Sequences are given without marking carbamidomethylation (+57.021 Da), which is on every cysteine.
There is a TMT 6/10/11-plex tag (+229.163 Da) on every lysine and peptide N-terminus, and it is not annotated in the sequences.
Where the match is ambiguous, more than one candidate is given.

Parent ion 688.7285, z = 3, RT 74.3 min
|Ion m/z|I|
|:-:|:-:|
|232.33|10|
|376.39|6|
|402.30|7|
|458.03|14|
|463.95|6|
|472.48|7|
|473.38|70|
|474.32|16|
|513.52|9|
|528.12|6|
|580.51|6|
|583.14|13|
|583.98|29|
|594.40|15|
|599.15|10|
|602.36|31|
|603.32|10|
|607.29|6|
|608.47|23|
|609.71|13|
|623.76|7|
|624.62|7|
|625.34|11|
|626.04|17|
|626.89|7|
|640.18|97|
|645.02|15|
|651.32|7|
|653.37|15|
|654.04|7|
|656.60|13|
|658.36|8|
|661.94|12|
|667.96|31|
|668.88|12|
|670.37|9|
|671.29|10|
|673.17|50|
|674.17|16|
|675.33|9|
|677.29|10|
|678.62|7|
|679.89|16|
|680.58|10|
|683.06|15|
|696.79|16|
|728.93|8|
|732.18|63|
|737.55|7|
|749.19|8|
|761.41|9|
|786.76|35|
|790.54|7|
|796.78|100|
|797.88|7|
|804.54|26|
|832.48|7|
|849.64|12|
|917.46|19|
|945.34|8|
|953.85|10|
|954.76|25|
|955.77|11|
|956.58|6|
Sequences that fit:
1) HQIPM[Oxidation]GQQILAEPK [99%]
Mods: oxidation on M5
Chemical formula: C86[13C]8H156N22[15N]2O25S
Calculated monoisotopic mass: 2063.1603 Da
Precursor mass error: +1.6 ppm
Matched intensity: 53%
Cleavages seen: 8 of 13
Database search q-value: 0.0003
Source protein: Adenosine kinase (PAPYR_5694, A0ABQ8UGW6)
Taxon: Paratrimastix pyriformis
Precursor neutral mass: 2063.164 Da
Stretches of unproven order: Q2-I3, M5-I9
Matched peaks: 376.39 y1, 473.38 y2, 474.32 y2 iso1, 580.51 a3, 602.36 y3, 603.32 y3 iso1, 608.47 b3, 640.18 b9 2+, 673.17 y4, 674.17 y4 iso1, 680.58 y10 2+, 683.06 precursor-H2O 3+, 696.79 b10 2+, 728.93 y11 2+, 732.18 b11 2+, 786.76 y5, 796.78 b12 2+, 849.64 y13 2+

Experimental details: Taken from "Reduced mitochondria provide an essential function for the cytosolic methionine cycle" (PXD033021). Sample origin: Paratrimastix pyriformis. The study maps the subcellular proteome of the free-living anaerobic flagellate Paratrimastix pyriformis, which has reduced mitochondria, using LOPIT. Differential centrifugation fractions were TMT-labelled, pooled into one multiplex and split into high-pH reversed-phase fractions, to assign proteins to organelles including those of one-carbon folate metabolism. Sample details: material: cells; tmt channels: differential centrifugation subcellular fractions (LOPIT). Enzyme: trypsin. The fragmentation method was CID, and the measurements were made on Orbitrap Fusion. Fragment tolerance: 0.5 m/z.